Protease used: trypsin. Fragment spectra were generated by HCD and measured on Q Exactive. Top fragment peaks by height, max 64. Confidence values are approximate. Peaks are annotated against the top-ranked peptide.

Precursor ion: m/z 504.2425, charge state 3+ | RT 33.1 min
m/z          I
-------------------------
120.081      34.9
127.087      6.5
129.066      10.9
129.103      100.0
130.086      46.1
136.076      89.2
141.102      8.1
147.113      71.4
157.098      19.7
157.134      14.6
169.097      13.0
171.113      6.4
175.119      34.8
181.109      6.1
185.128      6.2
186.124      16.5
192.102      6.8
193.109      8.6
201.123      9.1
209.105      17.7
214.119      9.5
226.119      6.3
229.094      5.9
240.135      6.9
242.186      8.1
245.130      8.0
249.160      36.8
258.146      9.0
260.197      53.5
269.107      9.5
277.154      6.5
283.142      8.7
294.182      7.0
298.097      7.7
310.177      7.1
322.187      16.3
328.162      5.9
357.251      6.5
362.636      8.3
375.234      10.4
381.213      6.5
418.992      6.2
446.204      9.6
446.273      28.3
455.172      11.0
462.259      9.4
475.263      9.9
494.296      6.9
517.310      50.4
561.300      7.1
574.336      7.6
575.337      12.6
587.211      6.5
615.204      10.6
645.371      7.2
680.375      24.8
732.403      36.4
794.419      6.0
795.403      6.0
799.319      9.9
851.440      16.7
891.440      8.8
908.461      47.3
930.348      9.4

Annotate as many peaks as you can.
129.10 y(1)-H2O
130.09 y(1)-NH3
147.11 y(1)
157.13 a(2)
185.13 b(2)
242.19 y(2)-H2O
260.20 y(2)
322.19 b(3)
455.17 internal HMAD
462.26 y(4)
575.34 y(5)
799.32 b(7)

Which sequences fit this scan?
1. IAHMADC(+57.02)HISDIK	99%

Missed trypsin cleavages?
No, none.

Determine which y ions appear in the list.
y1, y2, y4 and y5.